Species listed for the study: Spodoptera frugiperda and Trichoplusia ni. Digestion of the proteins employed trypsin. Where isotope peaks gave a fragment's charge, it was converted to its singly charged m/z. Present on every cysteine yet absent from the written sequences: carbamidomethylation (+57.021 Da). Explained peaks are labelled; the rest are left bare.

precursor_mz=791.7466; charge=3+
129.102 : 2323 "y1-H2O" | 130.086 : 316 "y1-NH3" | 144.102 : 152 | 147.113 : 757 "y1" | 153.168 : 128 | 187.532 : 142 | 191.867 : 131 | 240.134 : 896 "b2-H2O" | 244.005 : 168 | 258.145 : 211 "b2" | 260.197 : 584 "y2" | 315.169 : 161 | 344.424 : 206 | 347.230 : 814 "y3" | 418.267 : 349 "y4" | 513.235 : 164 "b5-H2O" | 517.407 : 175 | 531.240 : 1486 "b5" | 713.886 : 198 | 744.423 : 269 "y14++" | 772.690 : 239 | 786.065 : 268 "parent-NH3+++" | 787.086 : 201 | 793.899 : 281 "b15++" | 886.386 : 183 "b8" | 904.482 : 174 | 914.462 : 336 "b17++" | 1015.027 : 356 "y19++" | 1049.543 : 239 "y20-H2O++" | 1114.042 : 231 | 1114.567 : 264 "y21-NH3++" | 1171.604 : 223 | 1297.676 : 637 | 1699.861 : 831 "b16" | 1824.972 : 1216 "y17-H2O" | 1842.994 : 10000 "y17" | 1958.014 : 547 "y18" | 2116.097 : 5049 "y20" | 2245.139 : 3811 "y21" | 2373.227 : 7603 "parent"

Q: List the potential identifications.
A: KESADPEEIRTATGTLQQASLK
Conf.: firm, 99%
Other candidates: nothing close

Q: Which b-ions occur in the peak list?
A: b2, b5, b8, b15, b16 and b17.

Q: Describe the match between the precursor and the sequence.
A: Taking 791.7467 as the calculated m/z, the error equals -0.2 ppm.